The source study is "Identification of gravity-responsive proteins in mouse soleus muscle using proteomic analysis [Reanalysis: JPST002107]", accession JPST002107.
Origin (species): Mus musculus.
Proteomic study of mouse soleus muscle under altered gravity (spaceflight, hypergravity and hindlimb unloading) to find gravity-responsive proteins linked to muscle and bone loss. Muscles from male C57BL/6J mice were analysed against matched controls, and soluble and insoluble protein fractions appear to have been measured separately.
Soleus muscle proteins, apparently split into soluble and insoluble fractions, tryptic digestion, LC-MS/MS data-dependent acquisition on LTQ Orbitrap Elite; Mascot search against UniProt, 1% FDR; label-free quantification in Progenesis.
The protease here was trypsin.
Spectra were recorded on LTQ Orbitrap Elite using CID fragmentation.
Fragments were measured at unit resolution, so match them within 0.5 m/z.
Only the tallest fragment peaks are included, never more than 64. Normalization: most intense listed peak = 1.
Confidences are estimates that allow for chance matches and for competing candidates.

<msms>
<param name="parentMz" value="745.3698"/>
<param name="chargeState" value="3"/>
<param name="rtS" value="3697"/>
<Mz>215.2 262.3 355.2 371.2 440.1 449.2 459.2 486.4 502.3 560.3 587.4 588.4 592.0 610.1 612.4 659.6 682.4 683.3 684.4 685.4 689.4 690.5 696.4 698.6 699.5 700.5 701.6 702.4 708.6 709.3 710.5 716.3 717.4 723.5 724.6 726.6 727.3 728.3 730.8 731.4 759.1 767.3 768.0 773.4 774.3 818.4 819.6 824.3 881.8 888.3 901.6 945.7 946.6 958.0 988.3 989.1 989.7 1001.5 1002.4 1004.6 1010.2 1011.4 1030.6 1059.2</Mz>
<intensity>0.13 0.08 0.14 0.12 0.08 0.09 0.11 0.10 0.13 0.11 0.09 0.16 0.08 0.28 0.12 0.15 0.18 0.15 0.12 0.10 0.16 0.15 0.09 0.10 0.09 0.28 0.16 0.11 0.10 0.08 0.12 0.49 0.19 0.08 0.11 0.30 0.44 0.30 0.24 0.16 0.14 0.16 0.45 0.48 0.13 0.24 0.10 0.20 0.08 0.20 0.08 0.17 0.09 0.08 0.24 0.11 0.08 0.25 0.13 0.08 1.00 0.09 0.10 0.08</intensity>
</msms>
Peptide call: TLEDQVSELKSK(+58.01)EEEQQR 40%; alternatively TLEDQVSELK(+58.01)SKEEEQQR 30%; alternatively other 30%
Observed mass: 2233.088 Da
What each peak is (best match): 560.3 -> y4, 689.4 -> y5, 818.4 -> y6, 1004.6 -> y7, 731.4 -> y11^2+, 1010.2 -> y16^2+, 215.2 -> b2, 459.2 -> b4, 587.4 -> b5, 1030.6 -> b17^2+, 773.4 -> b7 or b13^2+, 819.6 -> y6 13C